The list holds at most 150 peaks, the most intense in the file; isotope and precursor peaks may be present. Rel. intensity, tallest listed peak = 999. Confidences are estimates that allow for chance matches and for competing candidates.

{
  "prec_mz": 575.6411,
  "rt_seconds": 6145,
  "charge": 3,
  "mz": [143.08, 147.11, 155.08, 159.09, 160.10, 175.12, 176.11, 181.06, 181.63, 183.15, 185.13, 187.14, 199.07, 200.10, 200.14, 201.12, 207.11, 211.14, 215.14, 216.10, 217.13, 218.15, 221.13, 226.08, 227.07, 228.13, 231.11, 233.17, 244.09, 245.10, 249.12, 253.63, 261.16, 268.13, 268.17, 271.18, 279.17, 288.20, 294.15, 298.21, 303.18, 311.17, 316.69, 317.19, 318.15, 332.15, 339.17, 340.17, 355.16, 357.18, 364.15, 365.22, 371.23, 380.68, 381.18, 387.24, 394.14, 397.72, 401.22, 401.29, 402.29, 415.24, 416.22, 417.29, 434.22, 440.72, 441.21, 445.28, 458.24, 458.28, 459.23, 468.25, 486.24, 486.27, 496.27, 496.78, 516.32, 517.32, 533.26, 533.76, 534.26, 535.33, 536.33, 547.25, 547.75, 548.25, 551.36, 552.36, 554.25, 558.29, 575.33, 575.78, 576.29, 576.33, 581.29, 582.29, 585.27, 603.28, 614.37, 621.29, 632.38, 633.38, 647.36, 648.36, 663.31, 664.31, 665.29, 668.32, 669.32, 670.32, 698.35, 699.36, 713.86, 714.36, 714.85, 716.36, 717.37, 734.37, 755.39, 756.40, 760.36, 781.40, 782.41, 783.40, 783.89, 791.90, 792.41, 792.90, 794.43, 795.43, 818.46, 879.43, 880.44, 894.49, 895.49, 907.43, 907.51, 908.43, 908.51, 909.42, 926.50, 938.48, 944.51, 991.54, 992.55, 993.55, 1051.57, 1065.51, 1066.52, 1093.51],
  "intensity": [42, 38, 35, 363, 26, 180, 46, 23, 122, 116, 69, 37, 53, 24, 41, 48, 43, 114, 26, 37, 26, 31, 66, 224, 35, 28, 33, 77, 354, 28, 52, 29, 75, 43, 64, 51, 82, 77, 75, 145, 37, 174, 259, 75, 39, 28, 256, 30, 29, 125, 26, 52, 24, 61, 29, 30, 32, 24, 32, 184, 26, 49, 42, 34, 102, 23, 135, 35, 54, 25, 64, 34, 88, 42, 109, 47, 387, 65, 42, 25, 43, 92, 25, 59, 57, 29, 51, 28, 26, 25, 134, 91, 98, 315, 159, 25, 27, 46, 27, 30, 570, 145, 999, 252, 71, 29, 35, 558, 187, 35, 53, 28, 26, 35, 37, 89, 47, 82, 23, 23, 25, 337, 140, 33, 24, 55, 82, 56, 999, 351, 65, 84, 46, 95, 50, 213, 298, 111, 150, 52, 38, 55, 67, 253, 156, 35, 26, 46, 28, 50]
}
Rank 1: FTSPSTLPLISFMQR
Est. probability: 99%
Formula: C79H125N19O22S
Calculated monoisotopic mass: 1723.8967 Da
Matched intensity: 21%
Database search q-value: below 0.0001
Measured neutral mass: 1723.901 Da
Assigned peaks:
175.12,y1
221.13,a2
231.11,b2-H2O
249.12,b2
303.18,y2
318.15,b3-H2O
434.22,y3
496.27,y8++
496.78,y8++ isotope
581.29,y4
582.29,y4 isotope
603.28,b6-H2O
621.29,b6
668.32,y5
669.32,y5 isotope
670.32,y5 2nd isotope
716.36,b7-H2O
717.37,b7-H2O isotope
734.37,b7
781.40,y6
782.41,y6 isotope
894.49,y7
895.49,y7 isotope
926.50,b9-H2O
944.51,b9
991.54,y8
992.55,y8 isotope
993.55,y8 2nd isotope
Another precursor seems to contribute: ENLFMDLLR, charge 2, m/z 575.80; its peaks: b2 244.09, y2 288.20, b3 357.18, y3 401.29, y4 516.32, y5 647.36, y6 794.43, y7 907.51

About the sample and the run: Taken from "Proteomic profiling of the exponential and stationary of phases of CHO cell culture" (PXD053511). Origin (species): Cricetulus griseus. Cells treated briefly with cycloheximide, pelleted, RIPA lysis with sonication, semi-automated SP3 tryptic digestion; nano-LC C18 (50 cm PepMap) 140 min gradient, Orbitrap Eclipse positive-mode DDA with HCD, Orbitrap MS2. Sample conditions: strain: CHO-K1GS (non-antibody producing); material: cell pellet; medium: CD FortiCHO with 4 mM L-glutamine; treatment: cycloheximide before harvest; dose: 100 µg/ml for 5 min; time: 96 h (exponential phase). Proteins were digested with trypsin. The peptide ions were fragmented by HCD; the mass spectrometer was Orbitrap Eclipse.